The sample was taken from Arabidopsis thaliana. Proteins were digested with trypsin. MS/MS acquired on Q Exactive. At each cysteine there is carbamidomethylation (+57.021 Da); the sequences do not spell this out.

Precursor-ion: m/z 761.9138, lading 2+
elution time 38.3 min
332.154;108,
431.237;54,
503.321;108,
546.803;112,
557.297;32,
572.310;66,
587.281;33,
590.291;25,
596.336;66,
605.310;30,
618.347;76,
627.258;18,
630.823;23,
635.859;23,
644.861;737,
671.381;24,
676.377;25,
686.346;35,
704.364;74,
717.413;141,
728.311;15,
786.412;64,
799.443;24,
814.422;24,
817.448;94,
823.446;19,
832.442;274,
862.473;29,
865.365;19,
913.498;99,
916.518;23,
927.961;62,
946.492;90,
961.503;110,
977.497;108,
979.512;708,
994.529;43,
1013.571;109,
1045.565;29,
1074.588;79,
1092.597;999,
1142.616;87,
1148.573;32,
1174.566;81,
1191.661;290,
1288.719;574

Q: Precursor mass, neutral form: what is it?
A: Neutral mass = 2 × (m/z − 1.00728) = 1521.813 Da.

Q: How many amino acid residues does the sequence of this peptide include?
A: It has 13 residues.

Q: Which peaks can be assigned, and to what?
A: {"503.321": "y4", "618.347": "y5 +D", "717.413": "y6 +V", "832.442": "y7 +D", "979.512": "y8 +F", "1092.597": "y9 +L", "546.803": "y9++", "1191.661": "y10 +V", "596.336": "y10++", "1288.719": "y11 +P", "644.861": "y11++", "961.503": "y8-H2O", "1074.588": "y9-H2O", "635.859": "y11-H2O++", "572.310": "int(PVLFD)", "671.381": "int(PVLFDV)"}

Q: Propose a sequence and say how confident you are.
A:
1. SFPVLFDVDKVEK (confidence 99%)

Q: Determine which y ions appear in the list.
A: y4, y5, y6, y7, y8, y9, y10 and y11.

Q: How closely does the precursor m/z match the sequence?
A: Referenced to the computed m/z of 761.9112, the error is +3.4 ppm.

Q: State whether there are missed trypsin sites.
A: Missed cleavages: 1; C-terminal to K10.

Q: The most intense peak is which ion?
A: m/z 1092.597 is identified as y9, representing the last 9 residues (LFDVDKVEK), charge 1+.